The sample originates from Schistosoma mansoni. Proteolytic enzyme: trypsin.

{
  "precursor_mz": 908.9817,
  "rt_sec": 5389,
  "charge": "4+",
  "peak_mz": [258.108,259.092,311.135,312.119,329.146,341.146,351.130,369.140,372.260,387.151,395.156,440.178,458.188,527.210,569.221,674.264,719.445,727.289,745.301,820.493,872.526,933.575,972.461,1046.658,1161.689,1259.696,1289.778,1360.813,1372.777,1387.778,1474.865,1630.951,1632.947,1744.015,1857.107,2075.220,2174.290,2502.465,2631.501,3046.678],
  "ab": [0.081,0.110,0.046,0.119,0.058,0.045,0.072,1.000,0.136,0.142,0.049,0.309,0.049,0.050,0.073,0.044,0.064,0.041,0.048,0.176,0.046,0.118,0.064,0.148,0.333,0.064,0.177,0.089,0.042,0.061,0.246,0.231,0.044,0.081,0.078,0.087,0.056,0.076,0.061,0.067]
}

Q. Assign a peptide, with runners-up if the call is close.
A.
#1 EEQAEADGTAEAEKVAFLLGVNAKDLLTSFLKPK: firm

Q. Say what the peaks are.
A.
b(3)-18: 369.140
y(10): 1161.689
b(4)-18: 440.178
y(13): 1474.865
y(15): 1630.951
y(11): 1289.778
y(7): 820.493
y(9): 1046.658
b(3): 387.151
y(3): 372.260
y(8): 933.575
b(2): 259.092
y(12): 1360.813
y(19): 2075.220
internal-EQ: 258.108
y(17): 1857.107
y(23): 2502.465
b(5)-18: 569.221
y(29): 3046.678
y(6): 719.445
y(24): 2631.501
internal-EQA: 329.146
y(20): 2174.290
b(4): 458.188
y(16)(2+): 872.526
internal-EQA-18: 311.135

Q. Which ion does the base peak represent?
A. At m/z 369.140 the ion is b(3)-18, which denotes the first 3 residues (EEQ), charge 1+ after loss of water.